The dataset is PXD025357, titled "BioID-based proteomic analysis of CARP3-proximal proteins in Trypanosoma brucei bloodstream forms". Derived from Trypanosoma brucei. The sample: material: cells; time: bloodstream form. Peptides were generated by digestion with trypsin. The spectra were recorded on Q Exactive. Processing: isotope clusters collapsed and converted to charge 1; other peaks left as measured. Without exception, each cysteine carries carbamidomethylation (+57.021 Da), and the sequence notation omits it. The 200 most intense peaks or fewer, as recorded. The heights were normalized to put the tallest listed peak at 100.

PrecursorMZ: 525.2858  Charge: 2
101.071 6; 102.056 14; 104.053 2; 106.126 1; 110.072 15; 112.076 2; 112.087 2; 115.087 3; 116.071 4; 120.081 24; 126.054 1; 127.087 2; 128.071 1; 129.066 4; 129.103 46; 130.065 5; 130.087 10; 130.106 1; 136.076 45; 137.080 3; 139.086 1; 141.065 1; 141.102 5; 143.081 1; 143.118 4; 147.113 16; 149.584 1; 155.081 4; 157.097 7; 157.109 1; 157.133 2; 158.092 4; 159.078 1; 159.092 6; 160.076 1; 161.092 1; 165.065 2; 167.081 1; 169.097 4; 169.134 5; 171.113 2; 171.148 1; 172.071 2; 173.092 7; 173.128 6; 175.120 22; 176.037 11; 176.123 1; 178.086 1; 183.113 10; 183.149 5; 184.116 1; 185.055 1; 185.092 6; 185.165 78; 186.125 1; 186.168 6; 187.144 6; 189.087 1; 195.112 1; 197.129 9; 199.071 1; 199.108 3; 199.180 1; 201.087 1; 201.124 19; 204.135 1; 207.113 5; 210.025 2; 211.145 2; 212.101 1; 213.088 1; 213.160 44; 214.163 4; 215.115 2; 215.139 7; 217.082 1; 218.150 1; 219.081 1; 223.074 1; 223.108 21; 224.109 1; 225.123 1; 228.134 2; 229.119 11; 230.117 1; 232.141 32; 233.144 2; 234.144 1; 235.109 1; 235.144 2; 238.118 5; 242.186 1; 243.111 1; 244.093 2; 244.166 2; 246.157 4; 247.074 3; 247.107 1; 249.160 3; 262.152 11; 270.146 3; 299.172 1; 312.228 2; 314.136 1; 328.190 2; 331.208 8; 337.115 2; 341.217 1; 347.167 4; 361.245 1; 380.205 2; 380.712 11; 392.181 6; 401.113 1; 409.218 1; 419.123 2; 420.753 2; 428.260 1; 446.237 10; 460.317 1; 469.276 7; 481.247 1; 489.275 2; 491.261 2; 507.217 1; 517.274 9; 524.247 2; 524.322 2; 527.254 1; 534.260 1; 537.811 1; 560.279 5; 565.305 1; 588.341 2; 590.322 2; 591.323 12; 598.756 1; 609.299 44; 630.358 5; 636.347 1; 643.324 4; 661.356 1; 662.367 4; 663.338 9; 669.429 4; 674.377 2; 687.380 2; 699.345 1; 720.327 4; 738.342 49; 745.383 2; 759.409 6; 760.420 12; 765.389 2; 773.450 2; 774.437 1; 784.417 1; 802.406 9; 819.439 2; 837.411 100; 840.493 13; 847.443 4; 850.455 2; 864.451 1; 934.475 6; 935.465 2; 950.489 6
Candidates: {"VIVEYVDGR": 0.99}
Formula: C47H76N12O15
Error: +1.7 ppm
Intensity explained: 49%
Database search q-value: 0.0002
Protein match: Ubiquitin thioesterase (Tb05.26K5.710, Q57ZU6)
Protein positions: 220-228
Organism: Trypanosoma brucei
Observed mass: 1048.557 Da
Marked peaks: Imm-E at 102.056, Imm-R-NH3 at 112.087, Imm-Y at 136.076, Imm-Y M+1 at 137.080, y1-H2O at 157.109, y1-NH3 at 158.092, y1 at 175.120, y1 M+1 at 176.123, a2 at 185.165, a2 M+1 at 186.168, int(VE-CO) at 201.124, b2 at 213.160, b2 M+1 at 214.163, y2-NH3 at 215.115, int(VE) at 229.119, y2 at 232.141, y2 M+1 at 233.144, b3 at 312.228, y3 at 347.167, int(VEY) at 392.181, y4 at 446.237, y5 at 609.299, y6-H2O at 720.327, y6 at 738.342, y7 at 837.411, y8 at 950.489